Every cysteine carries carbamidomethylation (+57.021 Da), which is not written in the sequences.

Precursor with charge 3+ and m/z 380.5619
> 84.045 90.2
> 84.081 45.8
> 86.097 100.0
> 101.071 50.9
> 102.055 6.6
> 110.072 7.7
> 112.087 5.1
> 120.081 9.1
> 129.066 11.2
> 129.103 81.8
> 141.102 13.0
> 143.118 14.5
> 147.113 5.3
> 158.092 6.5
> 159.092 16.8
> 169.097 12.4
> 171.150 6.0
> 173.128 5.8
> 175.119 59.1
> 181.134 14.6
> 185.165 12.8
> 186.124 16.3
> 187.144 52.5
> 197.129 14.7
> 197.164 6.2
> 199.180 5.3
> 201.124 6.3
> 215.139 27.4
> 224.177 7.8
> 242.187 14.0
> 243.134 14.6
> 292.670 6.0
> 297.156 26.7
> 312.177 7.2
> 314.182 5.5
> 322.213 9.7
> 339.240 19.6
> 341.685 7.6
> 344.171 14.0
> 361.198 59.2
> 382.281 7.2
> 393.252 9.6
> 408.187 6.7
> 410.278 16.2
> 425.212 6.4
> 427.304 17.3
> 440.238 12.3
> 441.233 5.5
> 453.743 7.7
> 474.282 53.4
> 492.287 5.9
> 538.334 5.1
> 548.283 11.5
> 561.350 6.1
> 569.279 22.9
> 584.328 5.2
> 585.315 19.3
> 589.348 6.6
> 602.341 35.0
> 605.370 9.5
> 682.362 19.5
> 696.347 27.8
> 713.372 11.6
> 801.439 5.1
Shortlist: {"KIPAQQLWR": "99%"}
Molecular formula: C53H86N16O12; Calculated monoisotopic mass: 1138.6611 Da; Precursor error: +2.4 ppm; Bonds covered: 7 of 8; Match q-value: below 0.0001; Order taken from the database: K1-I2
Annotated peaks:
> 84.045 90.2 [imm(Q-17)]
> 84.081 45.8 [imm(K-17)]
> 86.097 100.0 [imm(L/I)]
> 101.071 50.9 [imm(Q)]
> 102.055 6.6 [n/a]
> 110.072 7.7 [n/a]
> 112.087 5.1 [imm(R-17)]
> 120.081 9.1 [n/a]
> 129.066 11.2 [n/a]
> 129.103 81.8 [n/a]
> 141.102 13.0 [n/a]
> 143.118 14.5 [n/a]
> 147.113 5.3 [n/a]
> 158.092 6.5 [y1-17]
> 159.092 16.8 [imm(W)]
> 169.097 12.4 [n/a]
> 171.150 6.0 [n/a]
> 173.128 5.8 [n/a]
> 175.119 59.1 [y1]
> 181.134 14.6 [n/a]
> 185.165 12.8 [n/a]
> 186.124 16.3 [n/a]
> 187.144 52.5 [n/a]
> 197.129 14.7 [b4-17^2+]
> 197.164 6.2 [n/a]
> 199.180 5.3 [n/a]
> 201.124 6.3 [n/a]
> 215.139 27.4 [n/a]
> 224.177 7.8 [b2-18]
> 242.187 14.0 [b2]
> 243.134 14.6 [n/a]
> 292.670 6.0 [n/a]
> 297.156 26.7 [internal PAQ]
> 312.177 7.2 [n/a]
> 314.182 5.5 [n/a]
> 322.213 9.7 [b3-17]
> 339.240 19.6 [b3]
> 341.685 7.6 [n/a]
> 344.171 14.0 [y2-17]
> 361.198 59.2 [y2]
> 382.281 7.2 [a4]
> 393.252 9.6 [b4-17]
> 408.187 6.7 [n/a]
> 410.278 16.2 [b4]
> 425.212 6.4 [internal PAQQ]
> 427.304 17.3 [n/a]
> 440.238 12.3 [n/a]
> 441.233 5.5 [y7-17^2+]
> 453.743 7.7 [n/a]
> 474.282 53.4 [y3]
> 492.287 5.9 [n/a]
> 538.334 5.1 [b5]
> 548.283 11.5 [n/a]
> 561.350 6.1 [n/a]
> 569.279 22.9 [n/a]
> 584.328 5.2 [y4-18]
> 585.315 19.3 [y4-17]
> 589.348 6.6 [n/a]
> 602.341 35.0 [y4]
> 605.370 9.5 [n/a]
> 682.362 19.5 [n/a]
> 696.347 27.8 [n/a]
> 713.372 11.6 [y5-17]
> 801.439 5.1 [y6]

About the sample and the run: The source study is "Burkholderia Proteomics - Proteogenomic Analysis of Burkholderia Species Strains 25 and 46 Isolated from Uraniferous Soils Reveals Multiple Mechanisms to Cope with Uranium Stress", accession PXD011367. The sample was sourced from Burkholderia sp. H5.7(2011). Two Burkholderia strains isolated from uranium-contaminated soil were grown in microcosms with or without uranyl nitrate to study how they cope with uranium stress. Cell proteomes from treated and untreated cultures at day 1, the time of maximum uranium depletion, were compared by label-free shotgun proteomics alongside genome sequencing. Sample details: strain: SRS-46; genome: SAMN08567954; material: cells; treatment: untreated (no uranium); dose: 0 µM uranium; time: 1 day; medium: 4 M medium with 0.04% yeast extract. Protease for the digest: trypsin. Acquired on Q Exactive.